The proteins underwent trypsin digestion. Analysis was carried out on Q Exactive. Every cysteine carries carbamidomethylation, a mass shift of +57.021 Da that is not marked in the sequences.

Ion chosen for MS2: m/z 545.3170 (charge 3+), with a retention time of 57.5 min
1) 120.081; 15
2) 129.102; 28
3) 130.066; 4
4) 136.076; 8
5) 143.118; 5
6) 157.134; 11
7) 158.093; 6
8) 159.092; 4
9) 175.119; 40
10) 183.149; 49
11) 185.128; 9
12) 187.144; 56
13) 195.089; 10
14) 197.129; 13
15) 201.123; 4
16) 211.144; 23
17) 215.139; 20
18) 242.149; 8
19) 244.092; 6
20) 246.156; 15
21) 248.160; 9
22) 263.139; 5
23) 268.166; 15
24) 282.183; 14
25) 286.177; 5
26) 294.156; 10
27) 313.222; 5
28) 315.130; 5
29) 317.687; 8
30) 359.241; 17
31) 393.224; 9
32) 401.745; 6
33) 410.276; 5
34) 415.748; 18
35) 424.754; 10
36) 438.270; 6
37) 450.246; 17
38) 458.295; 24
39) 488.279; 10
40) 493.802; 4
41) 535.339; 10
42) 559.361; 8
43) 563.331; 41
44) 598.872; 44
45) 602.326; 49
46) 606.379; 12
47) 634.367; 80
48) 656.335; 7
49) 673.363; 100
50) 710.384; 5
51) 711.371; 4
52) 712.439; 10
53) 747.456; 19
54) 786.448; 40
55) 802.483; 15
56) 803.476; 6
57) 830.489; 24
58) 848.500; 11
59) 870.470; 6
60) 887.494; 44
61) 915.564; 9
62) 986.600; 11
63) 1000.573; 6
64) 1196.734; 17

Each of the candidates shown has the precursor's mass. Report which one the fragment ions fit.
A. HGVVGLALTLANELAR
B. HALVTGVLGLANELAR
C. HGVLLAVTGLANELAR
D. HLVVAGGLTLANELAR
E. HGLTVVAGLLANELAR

A (HGVVGLALTLANELAR).

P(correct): 99%
Ion assignments: 175.119 y1 | 246.156 y2 | 359.241 y3 | 488.279 y4 | 602.326 y5 | 673.363 y6 | 786.448 y7 | 887.494 y8 | 1000.573 y9 | 195.089 b2 | 294.156 b3 | 393.224 b4 | 450.246 b5 | 563.331 b6 | 634.367 b7 | 317.687 b7++ | 747.456 b8 | 848.500 b9 | 424.754 b9++ | 158.093 y1-NH3 | 656.335 y6-NH3 | 870.470 y8-NH3 | 830.489 b9-H2O | 415.748 b9-H2O++ | 535.339 a6 | 157.134 internal LA-CO | 185.128 internal LA | 187.144 internal LT-CO | 197.129 internal LT-H2O | 215.139 internal LT | 242.149 internal GLA | 244.092 internal NE | 268.166 internal ALT-H2O | 286.177 internal ALT | 315.130 internal ANE